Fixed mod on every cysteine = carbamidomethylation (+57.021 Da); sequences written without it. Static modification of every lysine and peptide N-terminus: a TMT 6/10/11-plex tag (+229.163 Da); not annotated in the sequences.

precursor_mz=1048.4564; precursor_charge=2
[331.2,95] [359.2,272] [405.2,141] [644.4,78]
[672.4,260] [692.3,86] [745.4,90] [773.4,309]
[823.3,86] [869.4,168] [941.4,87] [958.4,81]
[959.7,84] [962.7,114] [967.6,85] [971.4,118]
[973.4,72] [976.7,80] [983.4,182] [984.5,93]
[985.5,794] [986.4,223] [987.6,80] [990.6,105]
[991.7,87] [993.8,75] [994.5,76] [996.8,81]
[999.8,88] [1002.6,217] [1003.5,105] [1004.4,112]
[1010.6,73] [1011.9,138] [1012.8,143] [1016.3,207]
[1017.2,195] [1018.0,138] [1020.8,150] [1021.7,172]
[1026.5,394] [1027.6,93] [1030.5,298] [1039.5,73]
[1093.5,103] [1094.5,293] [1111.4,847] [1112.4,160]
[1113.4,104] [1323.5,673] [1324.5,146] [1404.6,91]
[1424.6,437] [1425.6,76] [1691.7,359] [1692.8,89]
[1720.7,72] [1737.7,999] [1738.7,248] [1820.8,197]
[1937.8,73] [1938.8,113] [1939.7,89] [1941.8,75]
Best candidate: EPSETPDQCMTADETR
Assignment confidence: 99%
Runners-up: -
Chemical formula: C80[13C]4H135N22[15N]O35S2 | Error: -2.6 ppm | Bonds covered: 9 of 15 | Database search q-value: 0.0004 | Organism: Mus musculus | Precursor neutral mass: 2094.898 Da | Residues the ladder does not order: P2-E4, P6-D7, T11-D13, T15-R16
Annotation:
[331.2,95][a1+] [359.2,272][b1+] [405.2,141][y3+] [644.4,78][a4+]
[672.4,260][b4+] [692.3,86][y6+] [745.4,90][a5+] [773.4,309][b5+]
[823.3,86][y7+] [869.4,168][y15++] [941.4,87][?] [958.4,81][?]
[959.7,84][?] [962.7,114][?] [967.6,85][b7-H2O+] [971.4,118][?]
[973.4,72][?] [976.7,80][?] [983.4,182][y8+] [984.5,93][y8+ isotope]
[985.5,794][b7+] [986.4,223][b7+ isotope] [987.6,80][?] [990.6,105][?]
[991.7,87][?] [993.8,75][?] [994.5,76][?] [996.8,81][?]
[999.8,88][?] [1002.6,217][?] [1003.5,105][?] [1004.4,112][?]
[1010.6,73][?] [1011.9,138][?] [1012.8,143][?] [1016.3,207][?]
[1017.2,195][?] [1018.0,138][?] [1020.8,150][?] [1021.7,172][?]
[1026.5,394][?] [1027.6,93][?] [1030.5,298][?] [1039.5,73][prec-H2O++]
[1093.5,103][y9-H2O+] [1094.5,293][y9-NH3+] [1111.4,847][y9+] [1112.4,160][y9+ isotope]
[1113.4,104][?] [1323.5,673][y11+] [1324.5,146][y11+ isotope] [1404.6,91][b10+]
[1424.6,437][y12+] [1425.6,76][y12+ isotope] [1691.7,359][b13+] [1692.8,89][b13+ isotope]
[1720.7,72][y15-NH3+] [1737.7,999][y15+] [1738.7,248][y15+ isotope] [1820.8,197][b14+]
[1937.8,73][?] [1938.8,113][?] [1939.7,89][?] [1941.8,75][?]

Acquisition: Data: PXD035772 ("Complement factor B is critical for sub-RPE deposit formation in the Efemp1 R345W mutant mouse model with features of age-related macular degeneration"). Sample organism: Mus musculus. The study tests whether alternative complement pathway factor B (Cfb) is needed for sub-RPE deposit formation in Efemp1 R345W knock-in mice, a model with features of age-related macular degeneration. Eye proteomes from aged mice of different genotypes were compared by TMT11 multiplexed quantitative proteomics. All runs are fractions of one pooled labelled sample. The proteins had been digested by trypsin. Acquired on Orbitrap Fusion Lumos with CID. Expect fragment mass errors of up to 0.5 m/z.